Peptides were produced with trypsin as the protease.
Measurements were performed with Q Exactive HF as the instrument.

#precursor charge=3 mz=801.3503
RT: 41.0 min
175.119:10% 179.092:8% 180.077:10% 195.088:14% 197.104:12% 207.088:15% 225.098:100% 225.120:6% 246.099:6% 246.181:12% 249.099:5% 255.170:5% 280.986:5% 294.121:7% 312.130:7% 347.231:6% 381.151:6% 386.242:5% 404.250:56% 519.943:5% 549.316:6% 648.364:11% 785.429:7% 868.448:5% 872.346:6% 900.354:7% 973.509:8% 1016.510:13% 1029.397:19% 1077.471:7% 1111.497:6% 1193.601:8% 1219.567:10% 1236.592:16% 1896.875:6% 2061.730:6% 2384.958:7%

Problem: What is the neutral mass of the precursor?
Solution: Taking the proton mass 1.00728 off the m/z and then multiplying by 3 gives 2401.029 Da.

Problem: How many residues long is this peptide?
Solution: Number of residues: 22.

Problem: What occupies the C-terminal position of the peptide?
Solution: Lysine, i.e. K.

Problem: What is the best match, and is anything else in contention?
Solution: HSSWSEGEEHGYSSGHSR(+0.98)GTVK
Reliability: 0.90
Also possible: none in contention

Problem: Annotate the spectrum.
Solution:
195.088  int. HG
197.104  a2
207.088  b2-H2O
225.098  b2
246.181  y2
294.121  b3-H2O
312.130  b3
347.231  y3
386.242  y4-H2O
404.250  y4
648.364  y6
785.429  y7
900.354  b8
1016.510  y10
1029.397  b9
1219.567  y12-NH3
1236.592  y12

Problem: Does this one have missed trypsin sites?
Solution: No.